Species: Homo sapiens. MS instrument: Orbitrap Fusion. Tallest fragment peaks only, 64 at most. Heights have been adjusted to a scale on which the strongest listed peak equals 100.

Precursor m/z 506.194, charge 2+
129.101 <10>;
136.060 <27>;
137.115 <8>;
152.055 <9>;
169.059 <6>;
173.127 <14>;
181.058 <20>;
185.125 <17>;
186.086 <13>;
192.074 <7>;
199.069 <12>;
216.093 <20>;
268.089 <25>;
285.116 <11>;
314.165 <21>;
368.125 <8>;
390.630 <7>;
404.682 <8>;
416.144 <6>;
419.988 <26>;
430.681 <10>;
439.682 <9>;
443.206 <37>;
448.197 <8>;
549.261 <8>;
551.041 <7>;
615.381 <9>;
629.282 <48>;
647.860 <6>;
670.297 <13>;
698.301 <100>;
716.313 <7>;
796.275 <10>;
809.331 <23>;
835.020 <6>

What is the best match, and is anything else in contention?
SQS(ph)WEER(+10) (prob. 0.99)

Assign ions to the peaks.
185.125 y1
314.165 y2
443.206 y3
629.282 y4
796.275 y5
216.093 b2
698.301 y5-H3PO4
199.069 b2-NH3
285.116 b3-H3PO4